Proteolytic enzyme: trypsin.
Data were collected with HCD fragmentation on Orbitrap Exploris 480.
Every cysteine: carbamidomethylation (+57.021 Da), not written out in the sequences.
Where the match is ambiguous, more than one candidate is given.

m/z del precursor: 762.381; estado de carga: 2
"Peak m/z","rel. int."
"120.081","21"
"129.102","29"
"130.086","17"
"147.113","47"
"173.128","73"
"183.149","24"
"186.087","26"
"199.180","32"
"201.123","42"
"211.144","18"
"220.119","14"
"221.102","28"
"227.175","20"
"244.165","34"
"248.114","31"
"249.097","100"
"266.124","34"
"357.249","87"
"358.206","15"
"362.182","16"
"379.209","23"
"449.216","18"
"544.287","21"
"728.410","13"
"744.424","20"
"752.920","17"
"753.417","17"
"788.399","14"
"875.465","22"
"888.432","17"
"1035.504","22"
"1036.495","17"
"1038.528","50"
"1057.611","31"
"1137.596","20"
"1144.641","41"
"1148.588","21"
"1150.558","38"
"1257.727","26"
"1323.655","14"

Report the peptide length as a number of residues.
Length: 13 residues.

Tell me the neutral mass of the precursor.
Multiplying (m/z − 1.00728) by 2 gives a neutral mass of 1522.747 Da.

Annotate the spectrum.
147.11 y1 | 244.17 y2 | 358.21 y3 | 544.29 y4 | 728.41 y6 | 1150.56 y10 | 227.18 b2 | 129.10 y1-H2O | 130.09 y1-NH3 | 199.18 a2

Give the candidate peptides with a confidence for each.
ILM(ox)GSDYAIWNPK, probability 99%

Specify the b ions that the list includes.
b2.

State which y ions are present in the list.
y1, y2, y3, y4, y6 and y10.

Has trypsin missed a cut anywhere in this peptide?
No.